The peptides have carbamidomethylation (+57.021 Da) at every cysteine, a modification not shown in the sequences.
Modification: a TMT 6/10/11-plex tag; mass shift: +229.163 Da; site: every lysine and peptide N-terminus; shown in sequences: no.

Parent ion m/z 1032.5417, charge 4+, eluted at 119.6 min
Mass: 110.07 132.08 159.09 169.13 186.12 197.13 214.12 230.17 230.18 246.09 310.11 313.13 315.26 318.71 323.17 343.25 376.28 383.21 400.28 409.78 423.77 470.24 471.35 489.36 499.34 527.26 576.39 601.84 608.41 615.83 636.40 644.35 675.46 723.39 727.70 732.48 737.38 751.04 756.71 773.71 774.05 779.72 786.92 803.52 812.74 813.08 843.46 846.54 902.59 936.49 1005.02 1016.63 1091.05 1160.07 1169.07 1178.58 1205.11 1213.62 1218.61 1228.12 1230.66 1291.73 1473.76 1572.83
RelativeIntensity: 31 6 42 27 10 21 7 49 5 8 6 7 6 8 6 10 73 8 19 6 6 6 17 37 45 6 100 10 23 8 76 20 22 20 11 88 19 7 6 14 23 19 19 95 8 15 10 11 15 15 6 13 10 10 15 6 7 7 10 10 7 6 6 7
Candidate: LGVHPLSCHGWVLGEHGDSSVPVWSGMNVAGVSLK (very high, 99%)
Modified residues: only the fixed ones; Chemical formula: C179[13C]8H290N48[15N]2O51S2; Mass error: +2.2 ppm; Cleavages seen: 23 of 34; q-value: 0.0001; Neutral mass: 4126.138 Da; Residues the ladder does not order: P5-L6, S7-H9, G14-E15, G17-D18, S20-W24, S25-M27
Marked peaks: 576.39 = y3; 803.52 = y6; 732.48 = y5; 636.40 = b4; 376.28 = y1; 230.17 = whole tag; 499.34 = b3; 159.09 = Imm-W; 489.36 = y2; 110.07 = Imm-H; 169.13 = internal-VP-CO; 608.41 = a4; 675.46 = y4; 197.13 = internal-VP; 644.35 = b10++; 737.38 = b11++; 400.28 = b2; 786.92 = b12++; 471.35 = a3; 902.59 = y7; 936.49 = b15++; 1169.07 = b20-H2O++; 1016.63 = y8; 727.70 = b18+++; 846.54 = b6; 343.25 = b1; 1091.05 = b18++; 843.46 = b13++; 186.12 = internal-NV-CO; 1218.61 = b21-H2O++; 615.83 = b9++; 246.09 = internal-MN; 318.71 = b4++; 383.21 = internal-PVW; 1230.66 = b9; 1572.83 = b12; 214.12 = internal-NV; 1473.76 = b11; 310.11 = internal-HGD; 470.24 = internal-PVWS; 527.26 = internal-PVWSG; 1291.73 = y11; 1005.02 = b16++; 315.26 = a1; 756.71 = b19+++; 423.77 = b6++

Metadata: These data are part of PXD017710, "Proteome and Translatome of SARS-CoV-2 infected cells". The specimen is from Homo sapiens. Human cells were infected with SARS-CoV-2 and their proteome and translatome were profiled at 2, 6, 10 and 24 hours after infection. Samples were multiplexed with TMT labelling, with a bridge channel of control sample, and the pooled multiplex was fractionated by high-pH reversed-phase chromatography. Recorded for this sample: run type: fraction series; material: cells; fraction: 8. Protease: trypsin. Peptides were fragmented with HCD and the spectra were recorded on Q Exactive HF.